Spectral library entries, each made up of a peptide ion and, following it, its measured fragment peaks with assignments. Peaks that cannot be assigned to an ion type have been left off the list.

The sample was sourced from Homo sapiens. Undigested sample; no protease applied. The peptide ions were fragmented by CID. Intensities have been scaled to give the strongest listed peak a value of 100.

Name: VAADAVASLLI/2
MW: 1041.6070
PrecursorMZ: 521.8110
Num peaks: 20
245.185 23 y2
314.208 3 SLL internal
329.145 3 AADA internal
339.165 3 b4-18
357.177 8 b4
358.270 10 y3
385.243 66 ASLL internal
400.218 3 a5
428.213 29 b5
445.302 32 y4
498.327 18 y5-18
516.338 18 y5
527.282 43 b6
598.318 40 b7
615.408 13 y6
685.349 8 b8
780.426 7 b9-18
798.435 37 b9
893.505 4 b10-18
911.517 100 b10
Confidence: very high, 99%

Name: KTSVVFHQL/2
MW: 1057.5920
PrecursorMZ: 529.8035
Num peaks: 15
242.150 26 y2-18
243.133 47 y2-17
260.160 9 y2
397.218 28 y3
416.250 8 b4
455.251 30 b8-18(2+)
464.256 100 b8(2+)
544.289 32 y4
643.359 25 y5
662.384 8 b6
781.434 11 b7-18
799.449 42 b7
829.459 48 y7
913.481 9 y8-17
930.502 82 y8
Confidence: very high, 99%

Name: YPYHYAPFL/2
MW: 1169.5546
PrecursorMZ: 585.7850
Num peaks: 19
217.133 8 PF-28 internal
245.128 13 PF internal
279.170 7 y2
376.222 48 y3
446.702 13 b7(2+)
447.259 6 y4
504.252 3 y8(2+)
511.231 2 b8-18(2+)
520.237 54 b8(2+)
561.245 5 b4
610.322 1 y5
632.282 4 PYHYA internal
724.308 10 b5
767.351 2 a6
795.345 100 b6
892.397 7 b7
910.445 4 y7
1007.496 2 y8
1039.465 26 b8
Confidence: very high, 99%